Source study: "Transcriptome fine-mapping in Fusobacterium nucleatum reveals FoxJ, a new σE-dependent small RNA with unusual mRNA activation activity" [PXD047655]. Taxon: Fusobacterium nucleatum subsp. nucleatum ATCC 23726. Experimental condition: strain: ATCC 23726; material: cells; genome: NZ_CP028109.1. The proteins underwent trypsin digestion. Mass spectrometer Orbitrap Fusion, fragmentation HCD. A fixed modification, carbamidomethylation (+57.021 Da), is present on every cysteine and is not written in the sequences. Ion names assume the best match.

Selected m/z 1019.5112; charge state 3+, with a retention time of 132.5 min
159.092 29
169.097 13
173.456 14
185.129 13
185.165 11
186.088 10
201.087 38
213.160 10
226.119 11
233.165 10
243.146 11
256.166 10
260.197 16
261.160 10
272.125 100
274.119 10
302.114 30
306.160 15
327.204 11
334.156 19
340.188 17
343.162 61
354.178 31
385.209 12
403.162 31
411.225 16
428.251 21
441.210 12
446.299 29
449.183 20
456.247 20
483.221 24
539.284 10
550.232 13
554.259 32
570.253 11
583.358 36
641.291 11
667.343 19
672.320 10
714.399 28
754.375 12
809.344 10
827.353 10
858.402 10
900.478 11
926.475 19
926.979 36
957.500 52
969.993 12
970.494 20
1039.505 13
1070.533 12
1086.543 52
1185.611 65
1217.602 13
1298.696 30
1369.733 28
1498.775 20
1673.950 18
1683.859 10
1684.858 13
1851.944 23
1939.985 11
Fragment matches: 260.197 y2 +LK | 446.299 y4 +SV | 583.358 y5 +H | 714.399 y6 +M | 900.478 y7 +W | 957.500 y8 +G | 1086.543 y9 +E | 1185.611 y10 +V | 1298.696 y11 +I | 1369.733 y12 +A | 1498.775 y13 +E | 1683.859 y15 +GQ | 1851.944 y17 +PA | 926.475 y17++ | 969.993 y18++ +S | 272.125 b3 +AAE | 343.162 b4 +A | 456.247 b5 +L | 672.320 b7 +TD | 858.402 b8 +W | 539.284 b6-H2O | 428.251 a5 | 169.097 internal PA | 185.129 internal AL | 185.165 internal IV-CO | 186.088 internal GQ | 201.087 internal AE | 213.160 internal IV | 226.119 internal PAG | 233.165 internal FL-CO | 261.160 internal FL | 274.119 internal DW-CO | 302.114 internal DW | 306.160 internal WF-CO | 334.156 internal WF | 354.178 internal PAGQ | 385.209 internal AEAL | 403.162 internal TDW | 449.183 internal DWF | 483.221 internal PAGQE | 550.232 internal TDWF | 554.259 internal PAGQEA | 159.092 imm. W | 926.979 y17++ iso1 | 970.494 y18++ iso1 | 1684.858 y15 iso1
Top candidate: AAEALTDWFLSPAGQEAIVEGWMHSVLK
Chance of being right: 98%
Also possible: none close
Modified residues: none
Formula: C140H210N34O41S
Calculated mass: 3055.5113 Da
Bond coverage: 19 of 27
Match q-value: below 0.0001
Species: Fusobacterium nucleatum
Precursor neutral mass: 3055.512 Da
Residues whose order the peaks leave open: A1-E3, T6-D7, F9-L10, P12-A13, G14-Q15, S25-V26, L27-K28